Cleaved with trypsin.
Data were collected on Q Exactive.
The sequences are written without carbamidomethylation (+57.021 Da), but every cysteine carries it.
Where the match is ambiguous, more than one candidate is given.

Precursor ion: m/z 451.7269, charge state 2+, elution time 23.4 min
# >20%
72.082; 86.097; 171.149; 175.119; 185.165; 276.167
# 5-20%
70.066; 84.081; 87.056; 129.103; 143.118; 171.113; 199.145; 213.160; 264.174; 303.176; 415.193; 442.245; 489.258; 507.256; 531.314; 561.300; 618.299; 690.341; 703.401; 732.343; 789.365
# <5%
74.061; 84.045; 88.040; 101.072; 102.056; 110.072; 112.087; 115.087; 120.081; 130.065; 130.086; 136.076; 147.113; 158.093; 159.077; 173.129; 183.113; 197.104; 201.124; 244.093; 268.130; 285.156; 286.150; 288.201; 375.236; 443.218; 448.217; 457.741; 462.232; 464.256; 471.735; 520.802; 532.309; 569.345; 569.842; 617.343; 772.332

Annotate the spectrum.
175.119 = y1 +R; 303.176 = y2 +Q; 489.258 = y3 +W; 618.299 = y4 +E; 732.343 = y5 +N; 789.365 = y6 +G; 171.113 = b2 +LG; 285.156 = b3 +N; 158.093 = y1-NH3; 286.150 = y2-NH3; 772.332 = y6-NH3; 268.130 = b3-NH3; 143.118 = a2; 443.218 = prec-NH3^2; 84.045 = imm E-H2O; 86.097 = imm L/I; 87.056 = imm N; 101.072 = imm Q; 102.056 = imm E; 112.087 = imm R-NH3

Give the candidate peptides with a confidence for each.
{"LGNEWQR": 0.99}